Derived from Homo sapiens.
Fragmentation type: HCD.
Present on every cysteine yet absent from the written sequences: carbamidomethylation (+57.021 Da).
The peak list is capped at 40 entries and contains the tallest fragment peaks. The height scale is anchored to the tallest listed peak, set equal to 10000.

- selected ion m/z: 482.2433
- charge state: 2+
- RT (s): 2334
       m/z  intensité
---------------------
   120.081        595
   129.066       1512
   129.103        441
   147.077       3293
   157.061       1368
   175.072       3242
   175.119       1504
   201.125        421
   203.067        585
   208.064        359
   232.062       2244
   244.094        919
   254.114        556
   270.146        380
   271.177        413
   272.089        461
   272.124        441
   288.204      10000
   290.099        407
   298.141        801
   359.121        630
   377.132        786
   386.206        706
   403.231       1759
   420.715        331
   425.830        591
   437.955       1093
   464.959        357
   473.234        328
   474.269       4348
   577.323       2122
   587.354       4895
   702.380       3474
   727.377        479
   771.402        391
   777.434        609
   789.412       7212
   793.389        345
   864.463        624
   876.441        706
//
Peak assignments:
- 175.119: y1
- 288.204: y2
- 403.231: y3
- 474.269: y4
- 587.354: y5
- 702.380: y6
- 789.412: y7
- 876.441: y8
- 175.072: b2
- 377.132: b4
- 271.177: y2-NH3
- 386.206: y3-NH3
- 771.402: y7-H2O
- 157.061: b2-H2O
- 244.094: b3-H2O
- 359.121: b4-H2O
- 147.077: a2
- 473.234: prec-H2O^2
- 203.067: internal SD
- 272.089: internal SSD-H2O
- 290.099: internal SSD
Candidate peptides: {"SSSDLADLR": "high, 99%"}
Elemental formula: C38H66N12O17
Theoretical neutral mass: 962.4669 Da
Precursor error: +5.3 ppm
Share of listed intensity explained: 77%
Protein match: Transforming growth factor beta activator LRRC33 (NRROS, Q86YC3)
Position in protein: 323-331
Organism: Homo sapiens